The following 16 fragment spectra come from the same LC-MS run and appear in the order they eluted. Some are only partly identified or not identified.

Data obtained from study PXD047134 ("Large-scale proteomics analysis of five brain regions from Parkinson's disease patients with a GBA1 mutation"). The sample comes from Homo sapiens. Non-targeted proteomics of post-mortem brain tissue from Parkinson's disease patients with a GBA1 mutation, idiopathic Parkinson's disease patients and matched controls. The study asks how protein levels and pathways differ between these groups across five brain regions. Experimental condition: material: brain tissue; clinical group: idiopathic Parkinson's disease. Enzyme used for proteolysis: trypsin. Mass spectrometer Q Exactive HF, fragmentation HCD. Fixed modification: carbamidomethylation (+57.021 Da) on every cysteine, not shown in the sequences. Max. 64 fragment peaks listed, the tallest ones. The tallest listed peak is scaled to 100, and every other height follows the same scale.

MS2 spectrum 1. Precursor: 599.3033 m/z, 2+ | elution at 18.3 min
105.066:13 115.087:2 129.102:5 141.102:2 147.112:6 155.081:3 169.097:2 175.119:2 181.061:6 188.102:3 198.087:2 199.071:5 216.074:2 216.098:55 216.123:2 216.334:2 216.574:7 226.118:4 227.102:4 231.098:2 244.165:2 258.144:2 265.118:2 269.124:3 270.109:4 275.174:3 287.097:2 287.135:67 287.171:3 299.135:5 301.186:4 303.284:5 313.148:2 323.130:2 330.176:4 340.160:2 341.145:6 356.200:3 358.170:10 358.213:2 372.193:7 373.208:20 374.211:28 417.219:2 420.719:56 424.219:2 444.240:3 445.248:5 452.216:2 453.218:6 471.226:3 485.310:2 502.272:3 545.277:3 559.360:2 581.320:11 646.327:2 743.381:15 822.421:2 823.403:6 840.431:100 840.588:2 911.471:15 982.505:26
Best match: SQAAPPTQGQGR
Conf.: high
PTMs: none; Chemical formula: C48H80N18O18; Calculated monoisotopic mass: 1196.5898 Da; Precursor error: +1.9 ppm; Share of listed intensity explained: 70%; Source protein: Synapsin-1 (SYN1, P17600); Location: 520-531; Order taken from the database: S1-Q2, G9-G11
Annotation:
mz,ion
840.431,y8
287.135,b3
420.719,y8++
216.098,b2
982.505,y10
911.471,y9
743.381,y7
358.170,b4
372.193,y7++
341.145,b4-NH3
823.403,y8-NH3
199.071,b2-NH3
270.109,b3-NH3
330.176,a4
269.124,b3-H2O
188.102,a2
545.277,y5
340.160,b4-H2O
175.119,y1
198.087,b2-H2O
141.102,int AP-CO
646.327,y6
424.219,int PPTQ
417.219,y4
822.421,y8-H2O
169.097,int AP

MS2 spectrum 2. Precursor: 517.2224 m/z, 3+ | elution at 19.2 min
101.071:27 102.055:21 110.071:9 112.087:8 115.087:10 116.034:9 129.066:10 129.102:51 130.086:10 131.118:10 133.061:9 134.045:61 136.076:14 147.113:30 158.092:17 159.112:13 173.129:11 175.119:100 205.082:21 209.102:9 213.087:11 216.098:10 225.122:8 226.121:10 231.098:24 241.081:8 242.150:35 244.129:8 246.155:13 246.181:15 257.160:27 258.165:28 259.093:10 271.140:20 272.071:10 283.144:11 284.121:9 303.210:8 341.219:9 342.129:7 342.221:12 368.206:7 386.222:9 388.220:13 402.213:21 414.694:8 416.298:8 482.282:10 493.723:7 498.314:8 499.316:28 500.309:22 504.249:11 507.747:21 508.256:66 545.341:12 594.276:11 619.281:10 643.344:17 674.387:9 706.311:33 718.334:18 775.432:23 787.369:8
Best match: N(deam)KESKDPADETEAD
Conf.: low
Annotation:
mz,ion
134.045,y1
205.082,y2
102.055,immonium E
226.121,b2-H2O
116.034,y1-H2O
244.129,b2
493.723,b9++

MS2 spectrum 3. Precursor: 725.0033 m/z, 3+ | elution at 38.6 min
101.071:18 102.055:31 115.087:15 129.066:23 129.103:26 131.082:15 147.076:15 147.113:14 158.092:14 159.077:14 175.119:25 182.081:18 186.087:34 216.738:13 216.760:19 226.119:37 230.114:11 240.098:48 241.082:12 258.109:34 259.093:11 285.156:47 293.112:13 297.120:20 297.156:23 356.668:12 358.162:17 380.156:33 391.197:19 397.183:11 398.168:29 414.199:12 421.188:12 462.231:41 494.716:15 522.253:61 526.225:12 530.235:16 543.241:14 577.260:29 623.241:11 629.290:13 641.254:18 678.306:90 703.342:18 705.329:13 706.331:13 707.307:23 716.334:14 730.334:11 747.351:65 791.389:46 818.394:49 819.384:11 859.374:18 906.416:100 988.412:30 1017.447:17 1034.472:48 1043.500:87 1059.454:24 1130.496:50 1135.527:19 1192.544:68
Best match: KGEGDAATEQ(deam)AAPQAPASSEEK
Conf.: fairly high
PTMs: deamidation on Q10; Chemical formula: C88H141N25O39; Calculated monoisotopic mass: 2171.9819 Da; Precursor error: +2.9 ppm; Share of listed intensity explained: 40%; Source protein: Neuromodulin (GAP43, P17677); Location: 113-134; Order taken from the database: K1-A7, P13-Q14, P16-E21
Annotation:
mz,ion
678.306,b14++
1043.500,y10
747.351,y7
522.253,y10++
1130.496,b12
818.394,y8
258.109,int DAA
102.055,immonium E
988.412,b10
129.103,y1-H2O
1059.454,b11
297.156,b3-H2O
101.071,immonium Q
859.374,b9
530.235,b11++
494.716,b10++
147.113,y1
629.290,b7
421.188,b9-H2O++
356.668,b8-H2O++
730.334,b8

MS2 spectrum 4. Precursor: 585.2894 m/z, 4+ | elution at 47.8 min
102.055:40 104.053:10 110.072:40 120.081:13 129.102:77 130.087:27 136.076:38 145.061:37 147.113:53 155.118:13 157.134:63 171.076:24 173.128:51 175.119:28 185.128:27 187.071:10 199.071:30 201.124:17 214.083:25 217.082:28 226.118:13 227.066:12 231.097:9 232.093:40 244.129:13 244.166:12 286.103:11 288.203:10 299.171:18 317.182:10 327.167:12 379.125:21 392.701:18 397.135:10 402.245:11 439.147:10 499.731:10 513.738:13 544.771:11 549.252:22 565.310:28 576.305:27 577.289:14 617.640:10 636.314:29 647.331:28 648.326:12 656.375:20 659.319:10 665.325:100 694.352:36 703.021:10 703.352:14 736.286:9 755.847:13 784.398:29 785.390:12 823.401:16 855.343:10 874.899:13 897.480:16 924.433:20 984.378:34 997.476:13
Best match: SGSISGMAGGR(me)GSGGHALHAGSEGVK
Conf.: very low
Annotation:
mz,ion
665.325,y22+++
129.102,y1-H2O
147.113,y1
102.055,immonium E
232.093,b3
110.072,immonium H
145.061,b2
784.398,y8
647.331,y7
576.305,y6
130.087,y1-NH3
214.083,b3-H2O
392.701,y8++
897.480,y9
703.352,y23+++ isotope
997.476,y22++
327.167,b4-H2O
544.771,y11-NH3++
104.053,immonium M
703.021,y23+++

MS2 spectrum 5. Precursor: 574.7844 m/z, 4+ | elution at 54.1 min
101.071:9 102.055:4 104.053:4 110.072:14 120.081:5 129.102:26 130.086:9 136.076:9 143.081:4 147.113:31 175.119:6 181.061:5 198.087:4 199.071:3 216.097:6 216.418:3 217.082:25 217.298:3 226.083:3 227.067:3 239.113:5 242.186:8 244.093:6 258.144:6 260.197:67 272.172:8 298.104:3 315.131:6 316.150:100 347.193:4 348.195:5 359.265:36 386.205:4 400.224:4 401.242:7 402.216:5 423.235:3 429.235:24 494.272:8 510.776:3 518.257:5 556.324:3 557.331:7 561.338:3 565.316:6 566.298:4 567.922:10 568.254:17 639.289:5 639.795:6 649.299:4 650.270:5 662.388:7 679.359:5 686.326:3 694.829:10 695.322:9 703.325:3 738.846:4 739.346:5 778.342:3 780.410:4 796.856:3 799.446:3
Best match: HTALAANTQSQQN(deam)MHTTTLAR
Conf.: medium
Also possible: HTALAANTQSQQ(deam)NMHTTTLAR - very low; HTALAANTQSQ(deam)QNMHTTTLAR - very low
The site of the modification is ambiguous.
Source protein: WD repeat-containing protein 7 (WDR7, Q9Y4E6); Location: 1281-1301
Annotation for the first candidate:
mz,ion
110.072,immonium H
694.829,y12++
101.071,immonium Q
494.272,b5
662.388,y6
175.119,y1
565.316,b6
679.359,b7
239.113,b2
104.053,immonium M
780.410,b8
400.224,y7++
561.338,y5
799.446,y7
423.235,b4
686.326,y12-NH3++

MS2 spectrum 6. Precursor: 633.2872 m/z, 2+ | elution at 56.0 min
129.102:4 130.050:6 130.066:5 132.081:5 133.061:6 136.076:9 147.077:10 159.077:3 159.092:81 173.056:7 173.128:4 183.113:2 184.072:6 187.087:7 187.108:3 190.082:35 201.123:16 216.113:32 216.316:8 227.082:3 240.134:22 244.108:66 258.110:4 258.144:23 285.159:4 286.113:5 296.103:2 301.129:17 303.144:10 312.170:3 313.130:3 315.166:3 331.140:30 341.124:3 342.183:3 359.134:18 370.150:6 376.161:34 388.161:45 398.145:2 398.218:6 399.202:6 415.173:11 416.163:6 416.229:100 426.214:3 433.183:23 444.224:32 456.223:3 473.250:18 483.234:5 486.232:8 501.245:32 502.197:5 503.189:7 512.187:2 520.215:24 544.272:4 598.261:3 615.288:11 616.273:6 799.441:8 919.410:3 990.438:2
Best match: KQN(deam)DVFGEAEQ
Conf.: very low
Also possible: KQ(deam)NDVFGEAEQ - very low
The site of the modification is ambiguous.
Annotation for the first candidate:
mz,ion
240.134,b2-NH3
147.077,y1
130.050,y1-NH3
258.110,y2-H2O
919.410,b8
990.438,b9

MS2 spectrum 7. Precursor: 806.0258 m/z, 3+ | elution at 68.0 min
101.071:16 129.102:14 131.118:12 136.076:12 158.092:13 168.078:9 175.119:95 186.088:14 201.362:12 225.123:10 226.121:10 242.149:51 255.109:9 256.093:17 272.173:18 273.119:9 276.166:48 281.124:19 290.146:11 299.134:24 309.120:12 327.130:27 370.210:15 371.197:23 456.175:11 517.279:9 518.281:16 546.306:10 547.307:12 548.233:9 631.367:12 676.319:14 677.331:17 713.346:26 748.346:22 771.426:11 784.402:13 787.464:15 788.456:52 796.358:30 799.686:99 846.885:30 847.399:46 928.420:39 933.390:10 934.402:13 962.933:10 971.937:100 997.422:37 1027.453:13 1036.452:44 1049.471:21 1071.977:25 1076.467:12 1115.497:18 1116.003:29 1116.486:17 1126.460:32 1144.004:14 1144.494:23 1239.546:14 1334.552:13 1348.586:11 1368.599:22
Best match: QGSAESYTSRPSDSDVSLEEDR with an M+1 precursor
Conf.: high
PTMs: none; Chemical formula: C96H151N29O44; Calculated monoisotopic mass: 2414.0470 Da; Share of listed intensity explained: 51%; Source protein: Voltage-dependent L-type calcium channel subunit beta-1 (CACNB1, Q02641); Location: 57-78; Order taken from the database: S9-R10, P11-D13, S14-V16, S17-L18
Annotation:
mz,ion
971.937,y17++
799.686,p-H2O+++
175.119,y1
1036.452,y18++
928.420,y16++
796.358,y14++
846.885,y15++
1116.003,y20++ isotope
327.130,b4-NH3
1071.977,y19++
748.346,y6
1049.471,y9
1115.497,y20++
256.093,b3-NH3
101.071,a1
1144.004,y21++
186.088,b2
158.092,a2
1027.453,y18-H2O++
136.076,immonium Y
1348.586,y12
290.146,y2
456.175,b5-NH3
962.933,y17-H2O++
255.109,b3-H2O
273.119,b3
548.233,y4
168.078,b2-H2O

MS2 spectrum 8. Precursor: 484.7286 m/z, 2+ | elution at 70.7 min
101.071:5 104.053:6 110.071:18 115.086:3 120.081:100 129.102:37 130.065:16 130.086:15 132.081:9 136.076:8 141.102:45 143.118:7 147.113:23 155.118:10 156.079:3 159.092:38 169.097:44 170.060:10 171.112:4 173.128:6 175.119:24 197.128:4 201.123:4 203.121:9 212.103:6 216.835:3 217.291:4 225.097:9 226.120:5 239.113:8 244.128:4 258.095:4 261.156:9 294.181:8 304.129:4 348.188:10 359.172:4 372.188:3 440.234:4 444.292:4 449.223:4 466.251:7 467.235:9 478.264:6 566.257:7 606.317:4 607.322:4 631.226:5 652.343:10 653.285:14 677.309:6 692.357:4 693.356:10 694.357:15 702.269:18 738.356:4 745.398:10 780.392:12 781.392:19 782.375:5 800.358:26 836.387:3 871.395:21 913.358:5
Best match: PAFSSMSNK
Conf.: high
PTMs: none; Chemical formula: C41H65N11O14S; Calculated monoisotopic mass: 967.4433 Da; Precursor error: -0.7 ppm; Share of listed intensity explained: 47%; Source protein: Thioredoxin-like protein 1 (TXNL1, O43396); Location: 42-50; Order taken from the database: S5-M6
Annotation:
mz,ion
120.081,immonium F
141.102,a2
169.097,b2
129.102,y1-H2O
800.358,y7
147.113,y1
871.395,y8
130.086,y1-NH3
653.285,y6
348.188,y3
261.156,y2
566.257,y5
104.053,immonium M
244.128,y2-NH3

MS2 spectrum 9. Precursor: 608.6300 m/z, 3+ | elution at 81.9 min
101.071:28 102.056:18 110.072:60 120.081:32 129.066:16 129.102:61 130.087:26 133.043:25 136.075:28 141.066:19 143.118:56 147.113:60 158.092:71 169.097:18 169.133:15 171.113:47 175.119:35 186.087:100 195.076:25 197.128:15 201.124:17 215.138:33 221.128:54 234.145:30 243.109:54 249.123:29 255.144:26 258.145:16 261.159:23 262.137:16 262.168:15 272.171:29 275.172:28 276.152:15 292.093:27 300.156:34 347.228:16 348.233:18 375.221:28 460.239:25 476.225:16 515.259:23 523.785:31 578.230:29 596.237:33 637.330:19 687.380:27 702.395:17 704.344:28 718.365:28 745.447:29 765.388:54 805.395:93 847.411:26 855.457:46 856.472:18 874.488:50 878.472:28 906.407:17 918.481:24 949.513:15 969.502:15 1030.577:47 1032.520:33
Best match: HQDQSPVGGLTAEDIEK
Conf.: fairly high
PTMs: none; Chemical formula: C76H122N22O30; Calculated monoisotopic mass: 1822.8697 Da; Precursor error: -0.8 ppm; Share of listed intensity explained: 27%; Source protein: Atypical kinase COQ8A, mitochondrial (COQ8A, Q8NI60); Location: 164-180; Order taken from the database: H1-S5, P6-V7, A12-I15
Annotation:
mz,ion
805.395,y7
129.102,y1-H2O
147.113,y1
110.072,immonium H
596.237,b5
1032.520,y10
578.230,b5-H2O
101.071,immonium Q
704.344,y6
130.087,y1-NH3
918.481,y8
102.056,immonium E
906.407,b9
258.145,y2-H2O
276.152,y2

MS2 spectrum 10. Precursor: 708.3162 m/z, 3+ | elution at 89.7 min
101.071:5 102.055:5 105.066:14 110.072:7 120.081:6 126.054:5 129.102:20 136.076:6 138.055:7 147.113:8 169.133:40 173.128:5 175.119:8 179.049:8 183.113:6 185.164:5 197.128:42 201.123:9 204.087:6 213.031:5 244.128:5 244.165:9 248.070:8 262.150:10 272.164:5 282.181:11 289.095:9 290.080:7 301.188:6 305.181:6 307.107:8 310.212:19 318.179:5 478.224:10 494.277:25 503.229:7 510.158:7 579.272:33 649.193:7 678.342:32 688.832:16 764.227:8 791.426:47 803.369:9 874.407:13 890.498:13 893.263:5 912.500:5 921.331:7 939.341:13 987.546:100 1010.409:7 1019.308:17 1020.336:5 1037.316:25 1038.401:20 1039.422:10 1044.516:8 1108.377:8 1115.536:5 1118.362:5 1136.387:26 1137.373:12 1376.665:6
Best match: HT(ph)GSGEDESGVPVLVTSESR
Conf.: low
Also possible: HTGS(ph)GEDESGVPVLVTSESR - low
The site of the modification is ambiguous.
Source protein: Ankyrin-2 (ANK2, Q01484); Location: 2639-2658
Annotation for the first candidate:
mz,ion
987.546,y9
791.426,y7
197.128,int VP
169.133,int VP-CO
579.272,y5
678.342,y6
1136.387,b11
494.277,y9++
1037.316,b10
1038.401,b11-H3PO4
310.212,int PVL
1019.308,b10-H2O
939.341,b10-H3PO4
890.498,y8
874.407,y17++
262.150,y2
478.224,y4
201.123,int VT
175.119,y1
764.227,b7
510.158,b10-H2O++
649.193,b6
110.072,immonium H
183.113,int VT-H2O
173.128,int VT-CO
1118.362,b11-H2O
102.055,immonium E
893.263,b8
244.128,int SGV

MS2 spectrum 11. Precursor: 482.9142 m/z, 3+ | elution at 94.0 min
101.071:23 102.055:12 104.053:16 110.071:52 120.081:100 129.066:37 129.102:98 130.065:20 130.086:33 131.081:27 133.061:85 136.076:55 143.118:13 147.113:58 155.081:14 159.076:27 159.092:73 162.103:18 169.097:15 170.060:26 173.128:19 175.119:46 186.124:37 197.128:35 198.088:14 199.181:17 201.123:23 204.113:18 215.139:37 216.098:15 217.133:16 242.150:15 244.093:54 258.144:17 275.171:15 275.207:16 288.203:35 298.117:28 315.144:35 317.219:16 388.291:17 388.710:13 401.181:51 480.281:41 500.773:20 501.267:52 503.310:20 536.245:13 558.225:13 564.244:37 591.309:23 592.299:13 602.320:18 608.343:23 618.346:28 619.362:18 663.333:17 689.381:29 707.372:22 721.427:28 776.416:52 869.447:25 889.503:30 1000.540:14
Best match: N(deam)QWQLSADDLKK
Conf.: medium
Also possible: NQ(deam)WQLSADDLKK - very low
The site of the modification is ambiguous.
Source protein: 2',3'-cyclic-nucleotide 3'-phosphodiesterase (CNP, P09543); Location: 165-176
Annotation for the first candidate:
mz,ion
129.102,y1-H2O
159.092,immonium W
147.113,y1
244.093,b2
776.416,y7
130.086,y1-NH3
889.503,y8
689.381,y6
618.346,y5
101.071,immonium Q
500.773,y9-NH3++
602.320,y10++
388.291,y3
275.207,y2
216.098,a2
558.225,b4
388.710,y7++

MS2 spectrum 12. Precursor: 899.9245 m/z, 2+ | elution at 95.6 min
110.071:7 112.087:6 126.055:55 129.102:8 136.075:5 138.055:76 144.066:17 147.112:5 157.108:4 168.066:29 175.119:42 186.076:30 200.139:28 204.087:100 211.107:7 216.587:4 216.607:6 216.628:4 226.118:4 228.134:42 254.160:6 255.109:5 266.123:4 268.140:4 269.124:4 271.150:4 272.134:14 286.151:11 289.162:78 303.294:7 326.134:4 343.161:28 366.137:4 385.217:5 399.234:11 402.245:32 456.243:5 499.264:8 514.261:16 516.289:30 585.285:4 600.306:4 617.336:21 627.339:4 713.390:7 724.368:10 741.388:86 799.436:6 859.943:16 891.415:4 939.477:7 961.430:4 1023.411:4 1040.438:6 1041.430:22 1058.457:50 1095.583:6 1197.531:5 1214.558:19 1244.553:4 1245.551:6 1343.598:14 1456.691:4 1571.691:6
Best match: NLDIERPTY(ph)TNLNR
Conf.: high
PTMs: phosphorylation on Y9; Chemical formula: C73H120N23O28P; Calculated monoisotopic mass: 1797.8411 Da; Precursor error: -3.7 ppm; Share of listed intensity explained: 60%; Order taken from the database: N1-L2, P7-T8
Annotation:
mz,ion
741.388,b6
289.162,y2
1058.457,y8
175.119,y1
228.134,b2
402.245,y3
516.289,y4
200.139,a2
343.161,b3
1041.430,y8-NH3
617.336,y5
1214.558,y9
514.261,int DIER
272.134,y2-NH3
1343.598,y10
399.234,int IER
286.151,int ER
724.368,b6-NH3
499.264,y4-NH3
211.107,b2-NH3
939.477,b8
713.390,a6
254.160,int RP
112.087,immonium R-NH3
456.243,b4
385.217,y3-NH3
1197.531,y9-NH3
136.075,immonium Y
1456.691,y11
326.134,b3-NH3
600.306,y5-NH3
891.415,p-NH3++
268.140,int ER-H2O
157.108,y1-H2O
271.150,y2-H2O
585.285,b5

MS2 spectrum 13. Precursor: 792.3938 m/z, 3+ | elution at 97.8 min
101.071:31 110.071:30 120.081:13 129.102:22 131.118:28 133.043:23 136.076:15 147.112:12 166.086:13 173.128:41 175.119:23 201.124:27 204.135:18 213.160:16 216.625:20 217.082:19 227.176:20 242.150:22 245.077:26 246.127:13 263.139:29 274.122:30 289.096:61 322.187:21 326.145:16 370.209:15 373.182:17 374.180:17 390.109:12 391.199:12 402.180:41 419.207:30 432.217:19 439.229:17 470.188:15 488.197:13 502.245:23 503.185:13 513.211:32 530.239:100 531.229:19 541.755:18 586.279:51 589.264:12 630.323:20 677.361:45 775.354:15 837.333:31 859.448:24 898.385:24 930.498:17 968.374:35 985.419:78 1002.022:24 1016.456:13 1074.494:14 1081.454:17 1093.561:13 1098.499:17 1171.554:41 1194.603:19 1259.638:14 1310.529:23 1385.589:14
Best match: DEQPQHPLHVTYAGAAVDELGK
Conf.: fairly high
PTMs: none; Chemical formula: C104H159N29O35; Calculated monoisotopic mass: 2374.1553 Da; Precursor error: +1.8 ppm; Share of listed intensity explained: 19%; Source protein: Phosphatidylethanolamine-binding protein 1 (PEBP1, P30086); Location: 18-39; Order taken from the database: D1-E2, Q5-H9, G14-L20
Annotation:
mz,ion
101.071,immonium Q
110.071,immonium H
245.077,b2
859.448,y9
1002.022,y19++
129.102,y1-H2O
1194.603,y12
217.082,a2
541.755,b9++
204.135,y2
930.498,y10
470.188,b4
136.076,immonium Y
1093.561,y11
147.112,y1

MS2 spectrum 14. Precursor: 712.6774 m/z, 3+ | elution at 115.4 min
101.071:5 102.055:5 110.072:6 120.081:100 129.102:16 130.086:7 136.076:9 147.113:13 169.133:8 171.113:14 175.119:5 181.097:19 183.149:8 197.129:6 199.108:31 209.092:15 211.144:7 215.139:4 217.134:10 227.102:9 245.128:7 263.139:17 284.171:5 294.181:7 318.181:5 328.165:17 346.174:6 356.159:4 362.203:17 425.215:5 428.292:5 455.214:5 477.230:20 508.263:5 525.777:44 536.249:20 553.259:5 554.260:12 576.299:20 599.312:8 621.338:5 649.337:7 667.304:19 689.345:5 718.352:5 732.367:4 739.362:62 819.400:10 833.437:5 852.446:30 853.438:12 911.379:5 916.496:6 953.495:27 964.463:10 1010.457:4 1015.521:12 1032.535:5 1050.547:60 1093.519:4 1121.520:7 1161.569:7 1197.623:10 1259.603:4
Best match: QAE(-h2o)IENPLEDPVTGDYVHK
Conf.: very low
Also possible: QAEIE(-h2o)NPLEDPVTGDYVHK - very low; QAEIENPLED(-h2o)PVTGDYVHK - very low; QAEIENPLE(-h2o)DPVTGDYVHK - very low
The site of the modification is ambiguous.
Annotation for the first candidate:
mz,ion
667.304,b6
129.102,y1-H2O
147.113,y1
1015.521,y9
819.400,y7
136.076,immonium Y
130.086,y1-NH3
1121.520,b10
110.072,immonium H
718.352,y6
101.071,a1
508.263,y9++
102.055,immonium E
553.259,b5
284.171,y2
1093.519,a10
1259.603,y11

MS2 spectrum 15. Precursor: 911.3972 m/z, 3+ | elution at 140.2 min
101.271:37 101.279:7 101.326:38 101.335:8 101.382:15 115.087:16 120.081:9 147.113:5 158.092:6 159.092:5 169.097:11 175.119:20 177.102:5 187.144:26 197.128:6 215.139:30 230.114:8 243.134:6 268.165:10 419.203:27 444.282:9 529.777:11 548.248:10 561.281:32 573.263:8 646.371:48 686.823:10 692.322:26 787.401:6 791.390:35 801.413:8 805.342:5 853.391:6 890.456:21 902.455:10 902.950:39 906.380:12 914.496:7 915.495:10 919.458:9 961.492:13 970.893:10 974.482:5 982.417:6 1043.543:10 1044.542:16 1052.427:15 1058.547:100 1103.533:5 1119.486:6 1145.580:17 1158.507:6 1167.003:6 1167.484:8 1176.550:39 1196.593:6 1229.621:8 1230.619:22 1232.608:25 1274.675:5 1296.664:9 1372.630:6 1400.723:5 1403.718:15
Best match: EIRTQ(deam)YEAMASSNMHEAEEWYR
Conf.: medium
Annotation:
mz,ion
1176.550,b10-H2O
215.139,a2
175.119,y1
1052.427,y17++
906.380,y15++
970.893,y16++
1167.484,y19++
982.417,y7
158.092,y1-NH3
1119.486,y8
243.134,b2
853.391,y6
805.342,y13++
159.092,immonium W

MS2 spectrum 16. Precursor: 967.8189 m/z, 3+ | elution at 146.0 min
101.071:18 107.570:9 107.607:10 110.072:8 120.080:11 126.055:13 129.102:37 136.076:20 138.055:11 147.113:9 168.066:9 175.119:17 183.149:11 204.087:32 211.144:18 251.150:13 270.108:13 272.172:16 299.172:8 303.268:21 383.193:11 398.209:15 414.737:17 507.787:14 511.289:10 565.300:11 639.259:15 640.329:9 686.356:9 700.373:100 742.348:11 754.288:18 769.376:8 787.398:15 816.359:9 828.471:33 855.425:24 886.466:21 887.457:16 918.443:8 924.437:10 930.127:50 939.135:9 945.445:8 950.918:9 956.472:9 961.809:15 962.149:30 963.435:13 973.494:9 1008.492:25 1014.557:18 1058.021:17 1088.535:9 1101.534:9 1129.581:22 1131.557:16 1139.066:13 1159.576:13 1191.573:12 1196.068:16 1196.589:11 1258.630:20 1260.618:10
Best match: LPGDKEFVSWQQDLEDSVKPTQQAR
Conf.: high
PTMs: none; Chemical formula: C127H197N35O43; Calculated monoisotopic mass: 2900.4305 Da; Precursor error: +1.5 ppm; Share of listed intensity explained: 60%; Source protein: 5'-AMP-activated protein kinase subunit beta-2 (PRKAB2, O43741); Location: 53-77; Order taken from the database: G3-D4, Q11-D13, S17-V18, P20-A24
Annotation:
mz,ion
700.373,y6
930.127,y24+++
828.471,y7
962.149,p-NH3+++
1008.492,y17++
1129.581,y10
886.466,b8
1258.630,y11
101.071,immonium Q
211.144,b2
1014.557,y9
175.119,y1
414.737,y7++
1058.021,y18++
1196.068,y20++
1131.557,y19++
787.398,b7
961.809,p-H2O+++
507.787,y9++
1159.576,b10
270.108,int PGD
1191.573,b21-H2O++
183.149,a2
565.300,y10++
120.080,immonium F
383.193,b4
511.289,b5
956.472,b9-NH3
973.494,b9
640.329,b6
1101.534,b19++
686.356,y12++
769.376,b7-H2O